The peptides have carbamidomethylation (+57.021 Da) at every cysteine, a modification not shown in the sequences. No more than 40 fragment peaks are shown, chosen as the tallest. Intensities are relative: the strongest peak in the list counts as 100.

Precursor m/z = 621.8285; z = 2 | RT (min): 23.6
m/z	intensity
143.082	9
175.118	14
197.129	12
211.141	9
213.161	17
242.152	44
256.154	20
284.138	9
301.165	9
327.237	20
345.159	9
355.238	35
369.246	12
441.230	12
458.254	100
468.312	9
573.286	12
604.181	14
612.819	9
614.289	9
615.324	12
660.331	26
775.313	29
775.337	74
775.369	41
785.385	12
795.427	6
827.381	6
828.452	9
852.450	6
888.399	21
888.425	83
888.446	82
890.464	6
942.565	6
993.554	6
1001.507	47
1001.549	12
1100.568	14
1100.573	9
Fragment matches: 175.118 = y1 +R; 458.254 = y3 +PW; 573.286 = y4 +D; 775.337 = y6 +DS; 888.425 = y7 +L; 1001.507 = y8 +I; 1100.573 = y9 +V; 143.082 = b2 +AA; 242.152 = b3 +V; 355.238 = b4 +I; 468.312 = b5 +L; 441.230 = y3-NH3; 612.819 = prec-H2O 2+; 213.161 = internal VI
Sequences that fit:
  AAVILDSDPWR (confidence 99%)
Chemical formula: C56H87N15O17
Theoretical neutral mass: 1241.6404 Da
Matched intensity: 53%
Bond coverage: 7 of 10
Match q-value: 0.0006
Observed mass: 1241.642 Da

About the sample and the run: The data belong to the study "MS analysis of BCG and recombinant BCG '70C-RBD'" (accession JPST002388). The sample: organism: Mycobacterium bovis BCG; medium: Sauton medium; extract: SDS-PAGE gel band, in-gel trypsin digest. Digestion protease: trypsin. Data were collected on TripleTOF 5600.